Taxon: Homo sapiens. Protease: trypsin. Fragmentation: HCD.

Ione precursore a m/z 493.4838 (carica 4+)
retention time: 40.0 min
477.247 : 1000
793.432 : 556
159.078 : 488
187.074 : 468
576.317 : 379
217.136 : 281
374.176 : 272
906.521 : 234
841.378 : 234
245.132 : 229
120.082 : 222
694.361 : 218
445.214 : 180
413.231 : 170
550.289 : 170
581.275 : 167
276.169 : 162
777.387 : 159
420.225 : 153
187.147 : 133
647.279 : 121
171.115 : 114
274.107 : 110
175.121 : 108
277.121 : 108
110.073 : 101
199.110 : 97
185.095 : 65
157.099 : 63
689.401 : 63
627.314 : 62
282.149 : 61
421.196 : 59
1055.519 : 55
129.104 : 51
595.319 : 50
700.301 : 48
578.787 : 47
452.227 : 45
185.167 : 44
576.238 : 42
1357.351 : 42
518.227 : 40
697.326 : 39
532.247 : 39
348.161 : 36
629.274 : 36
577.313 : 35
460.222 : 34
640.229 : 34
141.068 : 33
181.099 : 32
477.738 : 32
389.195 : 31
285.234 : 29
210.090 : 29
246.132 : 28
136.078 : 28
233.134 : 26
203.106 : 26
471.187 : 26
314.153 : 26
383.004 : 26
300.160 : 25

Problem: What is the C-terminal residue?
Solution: R (arginine).

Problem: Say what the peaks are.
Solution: 159.08: a2; 187.07: b2; 374.18: int PFE; 841.38: y7; 120.08: imm F; 445.21: int PFEA; 413.23: y3; 550.29: y4; 276.17: y2; 777.39: y7-CH4SO; 647.28: b6; 274.11: b3; 175.12: y1; 110.07: imm H; 627.31: y11++; 282.15: int PTT-H2O; 421.20: y7++; 1055.52: y9; 595.32: y11-CH4SO++; 700.30: b7-H2O; 578.79: y10++; 518.23: b5; 697.33: y5; 348.16: int FEA; 477.74: y8++; 389.20: y7-CH4SO++; 300.16: int PTT

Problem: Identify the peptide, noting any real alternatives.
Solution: DASPFEAPTTLGSM[+15.9949]HHTR
ID confidence: 99%

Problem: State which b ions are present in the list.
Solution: b2, b3, b5 and b6.

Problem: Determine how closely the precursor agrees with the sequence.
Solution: +5.5 ppm, based on a calculated m/z of 493.4811.

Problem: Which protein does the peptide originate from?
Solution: Protein DBF4 homolog B (DBF4B, Q8NFT6), residues 260 to 277.